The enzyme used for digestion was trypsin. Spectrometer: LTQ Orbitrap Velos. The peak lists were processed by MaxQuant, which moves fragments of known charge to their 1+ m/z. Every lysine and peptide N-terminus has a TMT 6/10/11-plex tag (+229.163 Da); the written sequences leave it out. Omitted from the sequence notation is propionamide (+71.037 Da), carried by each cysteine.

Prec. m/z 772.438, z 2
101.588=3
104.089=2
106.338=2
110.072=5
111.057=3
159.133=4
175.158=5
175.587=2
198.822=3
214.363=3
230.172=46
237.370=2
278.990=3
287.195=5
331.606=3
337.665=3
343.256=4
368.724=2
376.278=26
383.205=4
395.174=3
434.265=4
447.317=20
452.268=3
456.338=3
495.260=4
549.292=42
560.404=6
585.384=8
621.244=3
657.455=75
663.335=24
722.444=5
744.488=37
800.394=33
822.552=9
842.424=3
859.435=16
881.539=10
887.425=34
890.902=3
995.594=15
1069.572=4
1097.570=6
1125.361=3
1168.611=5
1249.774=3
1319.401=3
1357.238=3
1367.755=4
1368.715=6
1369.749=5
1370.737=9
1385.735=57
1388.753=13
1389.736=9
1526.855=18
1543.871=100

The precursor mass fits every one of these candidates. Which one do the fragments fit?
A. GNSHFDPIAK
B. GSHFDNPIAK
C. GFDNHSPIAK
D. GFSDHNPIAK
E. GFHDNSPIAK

Best fit: C
Matched b and y ions stand at 9 for A, 9 for B, 15 for C, 10 for D and 12 for E.

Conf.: 99%
Fragment annotation: 110.072 -> imm H, 230.172 -> tag ion, 287.195 -> b1, 376.278 -> y1, 434.265 -> b2, 447.317 -> y2, 549.292 -> b3, 560.404 -> y3, 657.455 -> y4, 663.335 -> b4, 744.488 -> y5, 800.394 -> b5, 859.435 -> a6, 881.539 -> y6, 887.425 -> b6, 995.594 -> y7, 1069.572 -> a8, 1097.570 -> b8, 1168.611 -> b9, 1543.871 -> prec